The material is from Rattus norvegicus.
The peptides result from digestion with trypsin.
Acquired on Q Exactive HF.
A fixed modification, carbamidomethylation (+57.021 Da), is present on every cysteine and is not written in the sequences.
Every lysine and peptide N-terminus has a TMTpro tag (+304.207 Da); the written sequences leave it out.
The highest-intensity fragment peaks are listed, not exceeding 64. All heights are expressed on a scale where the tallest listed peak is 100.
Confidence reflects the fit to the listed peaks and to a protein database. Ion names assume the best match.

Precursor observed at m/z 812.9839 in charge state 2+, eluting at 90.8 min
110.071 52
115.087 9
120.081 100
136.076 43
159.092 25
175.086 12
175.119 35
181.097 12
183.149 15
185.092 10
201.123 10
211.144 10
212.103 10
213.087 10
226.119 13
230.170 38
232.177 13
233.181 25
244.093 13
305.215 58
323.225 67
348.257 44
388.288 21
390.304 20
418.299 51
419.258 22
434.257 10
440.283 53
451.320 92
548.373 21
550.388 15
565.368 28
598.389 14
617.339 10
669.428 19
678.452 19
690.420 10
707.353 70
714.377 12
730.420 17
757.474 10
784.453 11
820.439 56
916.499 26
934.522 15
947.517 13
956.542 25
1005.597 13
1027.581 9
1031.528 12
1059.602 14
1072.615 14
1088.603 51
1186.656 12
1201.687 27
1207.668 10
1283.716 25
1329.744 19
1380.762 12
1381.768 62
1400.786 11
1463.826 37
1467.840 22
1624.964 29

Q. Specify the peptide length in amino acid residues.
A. 8 residues.

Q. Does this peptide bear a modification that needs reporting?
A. None.

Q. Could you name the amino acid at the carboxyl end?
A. K = lysine.

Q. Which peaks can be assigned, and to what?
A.
451.320 y1 +K
598.389 y2 +F
669.428 y3 +A
784.453 y4 +D
947.517 y5 +Y
1207.668 y7 +FI
418.299 b1 +I
565.368 b2 +F
678.452 b3 +I
956.542 b5 +YD
1027.581 b6 +A
390.304 a1
1624.964 prec
120.081 F immonium
136.076 Y immonium
305.215 whole tag

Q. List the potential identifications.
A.
- IFIYDAFK (99%)